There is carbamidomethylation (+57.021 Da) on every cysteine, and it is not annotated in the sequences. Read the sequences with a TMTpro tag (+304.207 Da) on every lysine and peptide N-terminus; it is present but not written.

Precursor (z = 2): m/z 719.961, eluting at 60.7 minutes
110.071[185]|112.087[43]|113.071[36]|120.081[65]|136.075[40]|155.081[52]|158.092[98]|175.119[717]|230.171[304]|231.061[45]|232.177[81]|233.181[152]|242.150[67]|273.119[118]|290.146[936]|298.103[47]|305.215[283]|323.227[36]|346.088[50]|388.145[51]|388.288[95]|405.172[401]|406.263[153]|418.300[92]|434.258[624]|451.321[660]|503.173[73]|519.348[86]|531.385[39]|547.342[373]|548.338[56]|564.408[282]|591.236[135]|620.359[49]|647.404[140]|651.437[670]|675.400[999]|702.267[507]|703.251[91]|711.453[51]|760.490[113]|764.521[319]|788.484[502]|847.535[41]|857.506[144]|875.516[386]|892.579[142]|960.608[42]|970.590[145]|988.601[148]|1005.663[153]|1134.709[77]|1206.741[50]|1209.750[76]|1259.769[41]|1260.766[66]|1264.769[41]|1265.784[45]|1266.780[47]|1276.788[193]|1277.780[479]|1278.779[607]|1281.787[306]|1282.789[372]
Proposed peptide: ELQISLK
Est. probability: 0.99
Other possibilities: nothing close
Formula: C53[13C]14H117N11[15N]4O18 | Calculated monoisotopic mass: 1437.9052 Da | Backbone bonds with an ion: 6 of 6 | Neutral mass: 1437.907 Da
Explained peaks: int(LQ) = 242.150, cleaved tag = 305.215, a1 = 406.263, b1 = 434.258, y1 = 451.321, a2 = 519.348, b2 = 547.342, y2 = 564.408, a3 = 647.404, y3 = 651.437, b3 = 675.400, precursor-NH3^2+ = 711.453, a4 = 760.490, y4 = 764.521, b4 = 788.484, b5-H2O = 857.506, b5 = 875.516, y5 = 892.579, a6 = 960.608, b6-H2O = 970.590, b6 = 988.601, y6 = 1005.663

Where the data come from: Species of origin: Homo sapiens. Protease used: trypsin. Fragmented using HCD.